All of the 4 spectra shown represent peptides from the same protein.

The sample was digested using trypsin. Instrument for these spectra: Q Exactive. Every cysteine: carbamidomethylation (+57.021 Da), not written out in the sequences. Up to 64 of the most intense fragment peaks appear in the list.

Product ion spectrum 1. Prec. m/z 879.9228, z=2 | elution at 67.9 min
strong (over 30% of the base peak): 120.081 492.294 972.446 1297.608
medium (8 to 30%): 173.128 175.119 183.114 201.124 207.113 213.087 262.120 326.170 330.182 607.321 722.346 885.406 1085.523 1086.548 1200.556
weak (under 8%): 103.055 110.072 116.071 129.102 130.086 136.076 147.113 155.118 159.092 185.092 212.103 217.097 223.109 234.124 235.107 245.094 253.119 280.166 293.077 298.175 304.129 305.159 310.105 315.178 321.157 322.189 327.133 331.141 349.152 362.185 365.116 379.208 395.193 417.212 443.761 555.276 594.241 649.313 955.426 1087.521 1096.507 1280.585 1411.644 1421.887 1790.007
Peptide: ISFNPDISYDDLGFR
Estimated probability: 99%
Ions assigned:
ion	m/z
y1	175.12
y2	322.19
y3	379.21
y4	492.29
y5	607.32
y6	722.35
y7	885.41
y8	972.45
y9	1085.52
y10	1200.56
y11	1297.61
y11^2+	649.31
y12	1411.64
b2	201.12
y2-17	305.16
y3-17	362.19
y8-17	955.43
y11-17	1280.59
b2-18	183.11
b3-18	330.18
a2	173.13
int PD-28	185.09
int SF-28	207.11
int NP	212.10
int PD	213.09
int SF-18	217.10
int FN-28	234.12
int SF	235.11
int FN	262.12
int PDI	326.17
int NPD	327.13
int SFN-18	331.14
int SFN	349.15
imm(F)	120.08
imm(Y)	136.08

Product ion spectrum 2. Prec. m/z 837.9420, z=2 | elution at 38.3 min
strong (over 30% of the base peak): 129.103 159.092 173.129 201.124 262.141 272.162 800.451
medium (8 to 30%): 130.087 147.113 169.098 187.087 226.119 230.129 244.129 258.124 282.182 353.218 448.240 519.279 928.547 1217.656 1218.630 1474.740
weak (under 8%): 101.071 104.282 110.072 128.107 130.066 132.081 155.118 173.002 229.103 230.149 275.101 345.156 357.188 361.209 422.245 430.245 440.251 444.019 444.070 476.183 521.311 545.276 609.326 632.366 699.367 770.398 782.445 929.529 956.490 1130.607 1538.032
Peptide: TVAWSSDKPAIASVDK
Estimated probability: 99%
Ions assigned:
ion	m/z
y1	147.11
y2	262.14
y3	361.21
y4	448.24
y5	519.28
y6	632.37
y8	800.45
y9	928.55
y11	1130.61
y12^2+	609.33
y14	1474.74
b2	201.12
b3	272.16
b5	545.28
y1-18	129.10
y1-17	130.09
y2-18	244.13
y8-18	782.45
a2	173.13
int PA	169.10
int AW-28	230.13
int AW	258.12
int PAI	282.18
int AWS	345.16
int PAIA	353.22
int PAIAS	440.25
imm(W)	159.09

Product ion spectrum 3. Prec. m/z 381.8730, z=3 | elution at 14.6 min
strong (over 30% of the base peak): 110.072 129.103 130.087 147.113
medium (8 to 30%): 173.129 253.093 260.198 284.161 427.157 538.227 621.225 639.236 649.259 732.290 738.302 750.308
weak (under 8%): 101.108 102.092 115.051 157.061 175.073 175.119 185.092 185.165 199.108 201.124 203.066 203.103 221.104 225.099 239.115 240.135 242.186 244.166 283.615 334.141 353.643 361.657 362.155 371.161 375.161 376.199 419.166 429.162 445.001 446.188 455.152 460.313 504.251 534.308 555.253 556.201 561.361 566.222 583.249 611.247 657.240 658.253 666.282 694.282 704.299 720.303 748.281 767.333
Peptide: KSDDHTTVLK
Estimated probability: 99%
Ions assigned:
ion	m/z
y1	147.11
y2	260.20
y4	460.31
y5	561.36
b4	446.19
b5	583.25
y1-18	129.10
y1-17	130.09
y2-18	242.19
b2-17	199.11
b4-17	429.16
b5-17	566.22
b5-17^2+	283.62
b6-18	666.28
b6-17^2+	334.14
b7-18	767.33
a1	101.11
a5	555.25
prec-17^3+	376.20
int TV-28	173.13
int SD-28	175.07
int TT-18	185.09
int TV	201.12
int SD	203.07
int TT	203.10
int HT-18	221.10
int DH-28	225.10
int HT	239.12
int DH	253.09
int SDDH	455.15
imm(H)	110.07

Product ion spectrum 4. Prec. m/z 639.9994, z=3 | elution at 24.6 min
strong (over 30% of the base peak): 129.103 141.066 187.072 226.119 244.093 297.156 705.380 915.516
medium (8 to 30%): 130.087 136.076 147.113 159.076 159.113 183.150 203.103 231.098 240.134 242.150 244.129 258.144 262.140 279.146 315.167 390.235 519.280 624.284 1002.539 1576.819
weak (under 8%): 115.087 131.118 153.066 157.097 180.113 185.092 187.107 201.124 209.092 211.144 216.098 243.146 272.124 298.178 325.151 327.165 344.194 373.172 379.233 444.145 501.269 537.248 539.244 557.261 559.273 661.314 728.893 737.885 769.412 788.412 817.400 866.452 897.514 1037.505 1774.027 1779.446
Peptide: ADGVTETNKSPISVEKDK
Estimated probability: 99%
Ions assigned:
ion	m/z
y1	147.11
y2	262.14
y3	390.24
y4	519.28
y6	705.38
y8	915.52
y9	1002.54
y13^2+	737.89
y14^2+	788.41
y16^2+	866.45
b2	187.07
b3	244.09
y1-18	129.10
y1-17	130.09
y2-18	244.13
y3-17^2+	187.11
y4-18	501.27
y8-18	897.51
y13-18^2+	728.89
b4-18	325.15
a2	159.08
a3	216.10
int GV	157.10
int PI-28	183.15
int SP	185.09
int VT	201.12
int TE-28	203.10
int PI	211.14
int TE	231.10
int EK-18	240.13
int NK	243.15
int EK	258.14
int DGV	272.12
int SPI	298.18
int TNK	344.19
int EKD	373.17

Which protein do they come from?
BIG2 domain-containing protein (HMPREF9195_01291, A0AA87NSU6, Treponema medium).

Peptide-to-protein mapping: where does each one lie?
ADGVTETNKSPISVEKDK (54-71), TVAWSSDKPAIASVDK (160-175), KSDDHTTVLK (423-432), ISFNPDISYDDLGFR (584-598).

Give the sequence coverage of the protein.
10%, that is 59 of 604 residues.